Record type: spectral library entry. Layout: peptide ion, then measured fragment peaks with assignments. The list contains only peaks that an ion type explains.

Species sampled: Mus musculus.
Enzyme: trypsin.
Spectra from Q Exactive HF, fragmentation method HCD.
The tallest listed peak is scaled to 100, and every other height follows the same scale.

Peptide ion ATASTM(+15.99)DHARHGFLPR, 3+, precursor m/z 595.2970
856.919: 9% <y15++>,
824.921: 10% <y15-CH4SO++>,
806.396: 89% <y14++>,
797.888: 13% <y14-NH3++>,
797.389: 10% <y14-H2O++>,
774.396: 94% <y14-CH4SO++>,
770.877: 72% <y13++>,
762.368: 10% <y13-NH3++>,
761.871: 9% <y13-H2O++>,
738.878: 74% <y13-CH4SO++>,
727.360: 30% <y12++>,
726.406: 10% <y6>,
695.361: 31% <y12-CH4SO++>,
676.837: 18% <y11++>,
644.837: 18% <y11-CH4SO++>,
603.318: 19% <y10++>,
589.621: 10% <prec-NH3+++>,
571.615: 22% <y15+++>,
545.805: 79% <y9++>,
537.932: 30% <y14+++>,
514.253: 27% <y13+++>,
477.275: 15% <y8++>,
226.119: 40% <b3-H2O>,
173.092: 77% <b2>,
155.082: 65% <b2-H2O>,
145.097: 100% <a2>
ID confidence: 0.99

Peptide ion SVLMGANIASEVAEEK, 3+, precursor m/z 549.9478
862.417: 54% <y8>,
844.400: 14% <y8-H2O>,
791.380: 75% <y7>,
704.350: 14% <y6>,
673.335: 15% <b7>,
575.305: 25% <y5>,
476.236: 31% <y4>,
387.188: 20% <y3-H2O>,
300.192: 21% <b3>,
217.081: 11% <internal-SE>,
187.108: 49% <b2>,
159.113: 100% <a2>,
159.076: 13% <internal-AS>,
147.113: 28% <y1>,
130.087: 16% <y1-NH3>,
129.102: 24% <y1-H2O>,
102.055: 19% <E immonium>
ID confidence: 0.99